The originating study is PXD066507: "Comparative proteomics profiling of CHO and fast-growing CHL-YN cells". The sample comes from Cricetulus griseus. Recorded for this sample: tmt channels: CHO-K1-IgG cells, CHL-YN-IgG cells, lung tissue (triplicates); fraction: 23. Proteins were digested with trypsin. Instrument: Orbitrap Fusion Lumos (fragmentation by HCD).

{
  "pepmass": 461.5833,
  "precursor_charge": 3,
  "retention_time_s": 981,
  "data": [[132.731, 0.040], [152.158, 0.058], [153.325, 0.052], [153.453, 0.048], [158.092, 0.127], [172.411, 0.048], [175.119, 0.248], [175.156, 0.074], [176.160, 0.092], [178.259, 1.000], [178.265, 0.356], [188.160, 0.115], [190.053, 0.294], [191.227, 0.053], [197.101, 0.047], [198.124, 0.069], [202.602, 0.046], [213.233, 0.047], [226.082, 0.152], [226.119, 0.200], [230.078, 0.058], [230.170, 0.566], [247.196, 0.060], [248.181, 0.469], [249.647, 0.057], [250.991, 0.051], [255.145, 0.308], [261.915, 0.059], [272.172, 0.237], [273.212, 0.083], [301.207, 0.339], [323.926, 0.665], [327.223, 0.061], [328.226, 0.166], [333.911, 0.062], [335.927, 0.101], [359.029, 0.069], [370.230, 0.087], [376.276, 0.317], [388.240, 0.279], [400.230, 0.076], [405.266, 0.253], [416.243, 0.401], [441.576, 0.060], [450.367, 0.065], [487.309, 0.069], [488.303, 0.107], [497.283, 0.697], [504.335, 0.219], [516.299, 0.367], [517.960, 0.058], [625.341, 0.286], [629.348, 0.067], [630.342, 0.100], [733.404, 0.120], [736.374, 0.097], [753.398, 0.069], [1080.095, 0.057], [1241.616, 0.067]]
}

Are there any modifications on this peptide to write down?
Yes. Present: a TMT 6/10/11-plex tag on the N-terminus.

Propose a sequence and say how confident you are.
{"(+229.16)-ASQNQGAPQPR": "99%"}

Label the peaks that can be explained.
158.092 y1-NH3; 175.119 y1; 226.119 int(GAP); 230.170 whole tag; 255.145 y2-NH3; 272.172 y2; 273.212 a1; 301.207 b1; 370.230 b2-H2O; 388.240 b2; 400.230 y3; 488.303 a3; 497.283 y4; 516.299 b3; 625.341 y6; 630.342 b4; 736.374 y7-NH3; 753.398 y7

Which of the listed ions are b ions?
b1, b2, b3 and b4.

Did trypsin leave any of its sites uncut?
No site was missed.

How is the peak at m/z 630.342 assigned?
The annotation at m/z 630.342 is b4, which stands for the first 4 residues (ASQN), charge 1+.